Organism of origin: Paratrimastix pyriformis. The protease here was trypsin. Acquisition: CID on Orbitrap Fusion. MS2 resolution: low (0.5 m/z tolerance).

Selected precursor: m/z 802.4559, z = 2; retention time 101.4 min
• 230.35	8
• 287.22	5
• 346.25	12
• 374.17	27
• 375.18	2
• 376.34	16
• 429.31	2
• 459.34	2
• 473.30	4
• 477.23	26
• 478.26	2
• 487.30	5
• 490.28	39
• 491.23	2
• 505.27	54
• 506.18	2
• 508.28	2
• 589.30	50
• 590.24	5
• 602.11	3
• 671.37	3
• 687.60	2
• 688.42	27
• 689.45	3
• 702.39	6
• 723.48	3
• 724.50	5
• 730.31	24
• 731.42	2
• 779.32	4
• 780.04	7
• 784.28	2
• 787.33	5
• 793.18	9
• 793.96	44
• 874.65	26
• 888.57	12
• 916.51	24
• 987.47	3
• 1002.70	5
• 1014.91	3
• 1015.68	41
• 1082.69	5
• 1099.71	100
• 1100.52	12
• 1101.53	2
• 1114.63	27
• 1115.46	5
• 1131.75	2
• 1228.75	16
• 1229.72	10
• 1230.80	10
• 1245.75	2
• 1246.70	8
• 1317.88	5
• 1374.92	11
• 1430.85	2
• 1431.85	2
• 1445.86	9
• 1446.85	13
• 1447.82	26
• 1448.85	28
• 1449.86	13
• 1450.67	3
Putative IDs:
- [TMT6plex]-GSMPQWVVNK[TMT6plex] - confident, 99%
Formula: C67[13C]8H120N16[15N]2O18S
Calculated mass: 1602.8958 Da
Precursor mass error: +0.9 ppm
Intensity explained: 73%
Cleavages seen: 9 of 9
Source protein: StAR-related lipid transfer protein (PAPYR_10573, A0ABQ8U8C8)
Protein's organism: Paratrimastix pyriformis
Precursor neutral mass: 1602.897 Da
Order not shown by the fragments: none
Fragment assignments: 287.22 = b1, 346.25 = a2, 374.17 = b2, 375.18 = b2 13C, 376.34 = y1, 473.30 = y2-17, 477.23 = a3, 487.30 = b3-18, 490.28 = y2, 491.23 = y2 13C, 505.27 = b3, 506.18 = b3 13C, 589.30 = y3, 590.24 = y3 13C, 671.37 = y4-17, 688.42 = y4, 689.45 = y4 13C, 702.39 = a5, 730.31 = b5, 731.42 = b5 13C, 874.65 = y5, 888.57 = a6, 916.51 = b6, 1002.70 = y6, 1015.68 = b7, 1082.69 = y7-17, 1099.71 = y7, 1100.52 = y7 13C, 1114.63 = b8, 1115.46 = b8 13C, 1228.75 = b9, 1229.72 = b9 13C, 1230.80 = y8, 1317.88 = y9